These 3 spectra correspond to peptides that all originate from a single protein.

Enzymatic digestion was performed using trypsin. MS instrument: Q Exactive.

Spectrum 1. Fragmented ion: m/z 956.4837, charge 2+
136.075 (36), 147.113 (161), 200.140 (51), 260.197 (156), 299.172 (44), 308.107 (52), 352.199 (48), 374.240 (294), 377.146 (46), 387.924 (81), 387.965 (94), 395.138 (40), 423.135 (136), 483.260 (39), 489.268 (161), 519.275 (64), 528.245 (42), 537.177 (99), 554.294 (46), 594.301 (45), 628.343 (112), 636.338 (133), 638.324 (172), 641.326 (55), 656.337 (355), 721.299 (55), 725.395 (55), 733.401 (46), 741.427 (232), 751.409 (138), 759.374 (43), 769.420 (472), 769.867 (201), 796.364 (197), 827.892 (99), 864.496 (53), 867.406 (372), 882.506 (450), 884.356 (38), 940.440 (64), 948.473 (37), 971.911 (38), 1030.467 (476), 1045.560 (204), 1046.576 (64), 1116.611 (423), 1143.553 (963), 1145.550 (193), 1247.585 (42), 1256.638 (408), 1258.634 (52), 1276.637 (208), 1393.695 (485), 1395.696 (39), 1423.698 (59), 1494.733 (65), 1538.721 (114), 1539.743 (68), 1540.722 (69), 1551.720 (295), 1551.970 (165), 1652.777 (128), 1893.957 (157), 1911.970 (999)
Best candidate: KSTTTHILYAC[Carbamidomethyl]FDNIK
Chance of being right: 0.99
Next best: none in contention
Labelled peaks: y(1) at 147.113 | y(2) at 260.197 | y(3) at 374.240 | y(4) at 489.268 | y(5) at 636.338 | y(6) at 796.364 | y(7) at 867.406 | y(8) at 1030.467 | y(9) at 1143.553 | y(10) at 1256.638 | y(11) at 1393.695 | y(12) at 1494.733 | b(5) at 519.275 | b(6) at 656.337 | b(7) at 769.420 | b(8) at 882.506 | b(9) at 1045.560 | b(10) at 1116.611 | b(11) at 1276.637 | b(12) at 1423.698 | b(13) at 1538.721 | b(13)++ at 769.867 | b(14) at 1652.777 | b(3)-H2O at 299.172 | b(6)-H2O at 638.324 | b(7)-H2O at 751.409 | b(8)-H2O at 864.496 | b(11)-H2O at 1258.634 | a(6) at 628.343 | a(7) at 741.427 | precursor at 1911.970 | int C[Carbamidomethyl]F at 308.107 | int THI at 352.199 | int FDN at 377.146 | int YAC[Carbamidomethyl] at 395.138 | int C[Carbamidomethyl]FD at 423.135 | int C[Carbamidomethyl]FDN at 537.177 | immonium Y at 136.075

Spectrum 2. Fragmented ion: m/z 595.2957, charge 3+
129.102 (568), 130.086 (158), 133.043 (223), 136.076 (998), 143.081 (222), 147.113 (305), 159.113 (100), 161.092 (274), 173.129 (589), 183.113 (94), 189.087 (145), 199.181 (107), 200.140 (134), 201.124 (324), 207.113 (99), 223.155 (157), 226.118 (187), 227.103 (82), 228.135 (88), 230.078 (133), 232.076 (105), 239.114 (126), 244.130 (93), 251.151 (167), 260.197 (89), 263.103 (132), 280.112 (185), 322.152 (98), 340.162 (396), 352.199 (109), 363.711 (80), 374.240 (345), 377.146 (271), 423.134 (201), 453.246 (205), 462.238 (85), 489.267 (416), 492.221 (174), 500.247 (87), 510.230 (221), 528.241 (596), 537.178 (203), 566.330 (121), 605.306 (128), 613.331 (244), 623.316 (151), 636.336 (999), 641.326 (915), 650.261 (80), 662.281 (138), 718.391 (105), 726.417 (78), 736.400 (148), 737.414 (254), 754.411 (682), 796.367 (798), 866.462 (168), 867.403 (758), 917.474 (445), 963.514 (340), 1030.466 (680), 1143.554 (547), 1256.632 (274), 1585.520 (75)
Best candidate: STTTHILYAC[Carbamidomethyl]FDNIK
Chance of being right: 0.99
Next best: none in contention
Labelled peaks: y(1) at 147.113 | y(2) at 260.197 | y(3) at 374.240 | y(4) at 489.267 | y(5) at 636.336 | y(6) at 796.367 | y(7) at 867.403 | y(8) at 1030.466 | y(9) at 1143.554 | y(10) at 1256.632 | b(2) at 189.087 | b(5) at 528.241 | b(6) at 641.326 | b(7) at 754.411 | b(8) at 917.474 | y(1)-H2O at 129.102 | y(1)-NH3 at 130.086 | b(5)-H2O at 510.230 | b(6)-H2O at 623.316 | b(7)-H2O at 736.400 | a(2) at 161.092 | a(5) at 500.247 | a(6) at 613.331 | a(7) at 726.417 | int NI-CO at 200.140 | int HI-CO at 223.155 | int NI at 228.135 | int DN at 230.078 | int AC[Carbamidomethyl] at 232.076 | int TH at 239.114 | int HI at 251.151 | int FD at 263.103 | int TTH-H2O at 322.152 | int TTH at 340.162 | int THI at 352.199 | int FDN at 377.146 | int C[Carbamidomethyl]FD at 423.134 | int TTHI at 453.246 | int C[Carbamidomethyl]FDN at 537.178 | immonium C(cam) at 133.043 | immonium Y at 136.076

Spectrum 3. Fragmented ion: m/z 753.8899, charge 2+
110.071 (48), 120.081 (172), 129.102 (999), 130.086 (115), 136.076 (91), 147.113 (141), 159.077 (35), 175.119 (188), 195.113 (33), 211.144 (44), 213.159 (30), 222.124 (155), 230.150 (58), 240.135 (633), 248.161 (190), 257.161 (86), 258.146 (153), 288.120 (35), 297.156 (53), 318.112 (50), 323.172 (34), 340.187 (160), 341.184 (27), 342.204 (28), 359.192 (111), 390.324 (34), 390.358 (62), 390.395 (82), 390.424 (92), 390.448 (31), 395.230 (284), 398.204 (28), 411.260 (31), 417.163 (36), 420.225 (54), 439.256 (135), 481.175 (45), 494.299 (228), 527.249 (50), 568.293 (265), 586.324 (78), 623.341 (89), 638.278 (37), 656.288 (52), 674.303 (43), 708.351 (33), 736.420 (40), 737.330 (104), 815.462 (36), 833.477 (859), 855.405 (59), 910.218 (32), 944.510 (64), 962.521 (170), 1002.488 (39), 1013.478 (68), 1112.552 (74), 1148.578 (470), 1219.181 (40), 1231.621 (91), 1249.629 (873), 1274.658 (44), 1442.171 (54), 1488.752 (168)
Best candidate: EKTGEEPLEVFTK
Chance of being right: 0.99
Next best: none in contention
Labelled peaks: y(1) at 147.113 | y(2) at 248.161 | y(3) at 395.230 | y(4) at 494.299 | y(5) at 623.341 | y(6) at 736.420 | y(7) at 833.477 | y(8) at 962.521 | y(10) at 1148.578 | y(11) at 1249.629 | b(2) at 258.146 | b(3) at 359.192 | b(6) at 674.303 | b(9) at 1013.478 | b(10) at 1112.552 | y(1)-H2O at 129.102 | y(1)-NH3 at 130.086 | y(7)-H2O at 815.462 | y(8)-H2O at 944.510 | y(11)-H2O at 1231.621 | b(2)-H2O at 240.135 | b(3)-H2O at 341.184 | b(4)-H2O at 398.204 | b(5)-H2O at 527.249 | b(6)-H2O at 656.288 | a(2) at 230.150 | int TG at 159.077 | int PL at 211.144 | int TGE at 288.120 | int EPL at 340.187 | int LEV at 342.204 | int TGEE at 417.163 | int PLEV at 439.256 | int PLEVF at 586.324 | immonium F at 120.081

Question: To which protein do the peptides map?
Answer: Small ribosomal subunit protein uS7 (rpsG, A0A0B7GTV5, Treponema phagedenis).

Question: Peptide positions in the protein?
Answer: KSTTTHILYACFDNIK (36-51), STTTHILYACFDNIK (37-51), EKTGEEPLEVFTK (52-64).

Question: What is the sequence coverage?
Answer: Of the 156 residues in the protein, the peptides cover 29, or 19%.